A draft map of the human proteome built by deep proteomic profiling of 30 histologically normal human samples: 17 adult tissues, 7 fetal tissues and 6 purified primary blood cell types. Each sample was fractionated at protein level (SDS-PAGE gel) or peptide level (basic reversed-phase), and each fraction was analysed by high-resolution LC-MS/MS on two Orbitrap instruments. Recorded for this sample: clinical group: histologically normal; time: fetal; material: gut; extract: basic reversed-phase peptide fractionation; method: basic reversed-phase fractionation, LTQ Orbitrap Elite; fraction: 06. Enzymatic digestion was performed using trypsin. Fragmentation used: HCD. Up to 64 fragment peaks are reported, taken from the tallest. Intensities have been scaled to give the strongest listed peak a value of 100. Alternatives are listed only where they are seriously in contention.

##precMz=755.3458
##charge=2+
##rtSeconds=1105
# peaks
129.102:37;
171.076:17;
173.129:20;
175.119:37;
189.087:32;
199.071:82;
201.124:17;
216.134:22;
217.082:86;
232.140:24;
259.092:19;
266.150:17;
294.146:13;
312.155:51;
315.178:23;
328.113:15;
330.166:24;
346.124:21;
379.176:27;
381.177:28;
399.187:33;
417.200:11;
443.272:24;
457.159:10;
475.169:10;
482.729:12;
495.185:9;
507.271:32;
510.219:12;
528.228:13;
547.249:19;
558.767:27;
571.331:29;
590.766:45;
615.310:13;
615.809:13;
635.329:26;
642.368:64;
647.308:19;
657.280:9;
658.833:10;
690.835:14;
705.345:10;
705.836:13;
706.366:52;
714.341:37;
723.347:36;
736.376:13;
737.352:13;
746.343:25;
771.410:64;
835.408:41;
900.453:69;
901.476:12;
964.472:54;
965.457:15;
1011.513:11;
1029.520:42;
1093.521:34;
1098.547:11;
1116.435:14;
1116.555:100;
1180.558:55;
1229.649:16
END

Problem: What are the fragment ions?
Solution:
ion	m/z
b2	217.08
b2-H2O	199.07
y8-CH4SO	900.45
y6-CH4SO	642.37
y7-CH4SO	771.41
y6	706.37
b3-H2O	312.16
y10 2+	590.77
y7	835.41
y1	175.12
prec-CH4SO 2+	723.35
b4-H2O	399.19
a2	189.09
y4	507.27
y5-CH4SO	571.33
y3	379.18
y10-CH4SO 2+	558.77
y5	635.33
prec-H2O 2+	746.34
y2	232.14
y4-CH4SO	443.27
b3	330.17
y3-CH4SO	315.18
SEE internal	346.12
y9 2+	547.25
y11 2+	647.31
SEE-H2O internal	328.11
y11-CH4SO 2+ iso1	615.81
b5-H2O	528.23
y11-CH4SO 2+	615.31
y8 2+	482.73
b4	417.20
SEEE internal	475.17

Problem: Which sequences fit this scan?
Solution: ESLSEEEAQKM[Oxidation]GR
Match confidence: 99%

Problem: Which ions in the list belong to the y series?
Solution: y1, y2, y3, y4, y5, y6, y7, y8, y9, y10 and y11.